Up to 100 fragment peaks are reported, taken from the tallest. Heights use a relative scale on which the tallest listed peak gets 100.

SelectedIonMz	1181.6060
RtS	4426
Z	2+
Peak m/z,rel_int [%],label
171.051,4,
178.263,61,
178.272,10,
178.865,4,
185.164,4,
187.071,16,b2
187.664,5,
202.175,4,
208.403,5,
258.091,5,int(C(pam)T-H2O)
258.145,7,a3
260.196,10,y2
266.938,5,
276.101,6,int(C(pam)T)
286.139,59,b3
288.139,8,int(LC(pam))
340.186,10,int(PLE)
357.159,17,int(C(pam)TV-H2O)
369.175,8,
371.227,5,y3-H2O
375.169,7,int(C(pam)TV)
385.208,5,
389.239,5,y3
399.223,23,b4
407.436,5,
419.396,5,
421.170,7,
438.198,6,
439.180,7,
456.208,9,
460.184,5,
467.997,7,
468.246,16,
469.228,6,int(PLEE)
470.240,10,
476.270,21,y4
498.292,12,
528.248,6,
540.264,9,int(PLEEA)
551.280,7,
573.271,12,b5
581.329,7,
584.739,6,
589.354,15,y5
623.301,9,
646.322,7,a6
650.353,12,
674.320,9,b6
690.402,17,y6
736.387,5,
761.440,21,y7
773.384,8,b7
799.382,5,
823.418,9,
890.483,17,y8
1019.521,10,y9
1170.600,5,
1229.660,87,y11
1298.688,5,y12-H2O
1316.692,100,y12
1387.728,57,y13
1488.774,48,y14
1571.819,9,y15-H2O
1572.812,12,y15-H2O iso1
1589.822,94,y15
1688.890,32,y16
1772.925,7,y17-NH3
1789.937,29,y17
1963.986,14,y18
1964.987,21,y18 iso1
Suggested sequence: GEVLC(pam)TVTTASPLEEATLSELK (confidence 0.90)
Modified residues: propionamide on C5
Formula: C101H172N24O38S
Precursor error: -0.4 ppm
Explained intensity: 76%
Backbone bonds with an ion: 18 of 21
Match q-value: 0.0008
Observed mass: 2361.197 Da
Order not fixed by the main ion series: G1-E2, P12-L13, L21-K22

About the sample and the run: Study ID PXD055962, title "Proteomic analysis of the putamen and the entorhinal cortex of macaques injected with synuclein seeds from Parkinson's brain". Conditions of this sample: organism: Papio (baboon). Protein cleavage by trypsin. Fragmentation by HCD; spectra measured on Orbitrap Fusion Lumos.